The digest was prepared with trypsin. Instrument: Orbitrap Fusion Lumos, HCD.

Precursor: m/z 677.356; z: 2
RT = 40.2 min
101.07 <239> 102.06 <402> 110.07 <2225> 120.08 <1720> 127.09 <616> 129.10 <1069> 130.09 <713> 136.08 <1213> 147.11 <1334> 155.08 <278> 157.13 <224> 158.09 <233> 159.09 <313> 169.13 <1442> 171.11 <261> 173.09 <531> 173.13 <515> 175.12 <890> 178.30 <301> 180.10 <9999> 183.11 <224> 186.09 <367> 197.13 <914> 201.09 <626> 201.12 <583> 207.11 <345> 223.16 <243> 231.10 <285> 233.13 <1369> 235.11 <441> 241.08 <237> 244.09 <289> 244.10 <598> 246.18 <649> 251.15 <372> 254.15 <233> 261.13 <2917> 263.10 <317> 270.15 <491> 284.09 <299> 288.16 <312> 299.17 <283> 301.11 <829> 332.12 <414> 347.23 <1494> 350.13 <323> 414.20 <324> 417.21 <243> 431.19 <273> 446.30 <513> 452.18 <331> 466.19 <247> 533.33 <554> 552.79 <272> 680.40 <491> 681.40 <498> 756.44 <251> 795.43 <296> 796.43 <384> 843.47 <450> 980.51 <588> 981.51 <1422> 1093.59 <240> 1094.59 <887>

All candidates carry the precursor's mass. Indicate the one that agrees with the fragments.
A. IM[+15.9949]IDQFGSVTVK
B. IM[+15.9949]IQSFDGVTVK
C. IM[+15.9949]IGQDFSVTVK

IM[+15.9949]IGQDFSVTVK, option C. How many b and y ions match? 8 for A, 7 for B and 10 for C.

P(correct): 0.99
Peaks accounted for:
| m/z | ion |
|---|---|
| 101.07 | Imm-Q |
| 120.08 | Imm-F |
| 129.10 | y(1)-H2O |
| 130.09 | y(1)-NH3 |
| 147.11 | y(1) |
| 197.13 | b(2)-CH4SO |
| 233.13 | a(2) |
| 246.18 | y(2) |
| 261.13 | b(2) |
| 270.15 | SVT-H2O internal |
| 288.16 | SVT internal |
| 299.17 | IGQ internal |
| 301.11 | GQD internal |
| 332.12 | DFS-H2O internal |
| 347.23 | y(3) |
| 350.13 | DFS internal |
| 414.20 | IGQD internal |
| 446.30 | y(4) |
| 533.33 | y(5) |
| 680.40 | y(6) |
| 795.43 | y(7) |
| 980.51 | y(9) |
| 1093.59 | y(10) |